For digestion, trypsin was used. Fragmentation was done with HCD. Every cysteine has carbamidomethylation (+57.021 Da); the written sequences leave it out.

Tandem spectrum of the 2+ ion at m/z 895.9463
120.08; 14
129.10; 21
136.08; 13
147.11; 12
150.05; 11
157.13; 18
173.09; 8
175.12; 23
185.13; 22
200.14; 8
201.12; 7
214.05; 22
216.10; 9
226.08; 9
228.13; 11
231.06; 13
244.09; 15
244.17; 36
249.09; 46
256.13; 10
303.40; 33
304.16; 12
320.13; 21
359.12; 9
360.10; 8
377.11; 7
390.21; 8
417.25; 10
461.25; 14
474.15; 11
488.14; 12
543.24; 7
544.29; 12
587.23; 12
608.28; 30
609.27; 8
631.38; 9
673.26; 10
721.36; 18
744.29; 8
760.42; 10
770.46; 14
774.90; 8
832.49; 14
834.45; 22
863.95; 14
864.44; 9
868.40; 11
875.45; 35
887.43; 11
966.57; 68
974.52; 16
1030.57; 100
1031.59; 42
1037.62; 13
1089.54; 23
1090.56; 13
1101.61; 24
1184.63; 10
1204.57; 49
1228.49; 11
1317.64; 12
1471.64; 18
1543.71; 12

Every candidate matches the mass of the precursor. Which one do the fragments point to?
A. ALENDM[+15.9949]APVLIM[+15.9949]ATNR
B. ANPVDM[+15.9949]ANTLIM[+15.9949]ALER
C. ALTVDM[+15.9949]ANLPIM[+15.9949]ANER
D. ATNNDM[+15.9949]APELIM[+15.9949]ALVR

(A)
Matches among the b and y ions: 10 for A, 3 for B, 3 for C and 2 for D.

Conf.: 0.99
Peaks accounted for: {"a2": 157.13, "y1": 175.12, "b2": 185.13, "int. M[+15.9949]AT": 320.13, "int. END": 359.12, "int. NDM[+15.9949]": 377.11, "y3": 390.21, "y4": 461.25, "b5": 543.24, "y5-CH4SO": 544.29, "y5": 608.28, "y6": 721.36, "b7-NH3": 744.29, "y7-CH4SO": 770.46, "y7": 834.45, "prec-CH4SO²⁺": 863.95, "prec-NH3²⁺": 887.43, "y9-CH4SO": 966.57, "y9": 1030.57, "y10-CH4SO": 1037.62, "y10": 1101.61}